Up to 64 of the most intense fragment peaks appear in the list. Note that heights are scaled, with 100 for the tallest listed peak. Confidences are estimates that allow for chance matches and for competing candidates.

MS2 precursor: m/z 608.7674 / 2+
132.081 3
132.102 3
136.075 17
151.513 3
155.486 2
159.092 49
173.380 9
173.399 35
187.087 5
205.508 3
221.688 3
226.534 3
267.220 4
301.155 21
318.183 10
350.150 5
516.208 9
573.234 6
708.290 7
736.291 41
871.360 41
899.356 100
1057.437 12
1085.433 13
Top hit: RDEDGYYWL
Confidence: 0.99
Theoretical neutral mass: 1215.5197 Da; Matched intensity: 75%; Protein match: Acetate--CoA ligase (acsA2, A0A0D8FRT3); Location: 511-519; Observed mass: 1215.520 Da; Cleavage: one end was not made by the enzyme; Stretches of unproven order: R1-D4
Peak annotations:
* 132.10 = y1
* 318.18 = y2
* 516.21 = b4
* 573.23 = b5
* 736.29 = b6
* 899.36 = b7
* 1085.43 = b8
* 871.36 = a7
* 1057.44 = a8
* 350.15 = YW internal
* 136.08 = immonium Y
* 159.09 = immonium W

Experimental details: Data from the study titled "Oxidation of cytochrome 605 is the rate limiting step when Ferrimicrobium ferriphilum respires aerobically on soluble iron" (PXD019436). In terms of species, the sample is from Ferrimicrobium acidiphilum DSM 19497. The study asks which respiratory proteins let the acidophilic actinobacterium Ferrimicrobium acidiphilum oxidise extracellular ferrous iron, combining in situ absorbance kinetics on intact cells with genomic and proteomic analysis. For the proteome, a single cell pellet was digested and fractionated offline into 12 fractions, each analysed by LC-MS/MS. Sample details: run type: fraction series; strain: DSM 19497; material: cells; fraction: basic reverse phase fraction 06. Peptides were generated by digestion with trypsin. Measured on Orbitrap Fusion (HCD).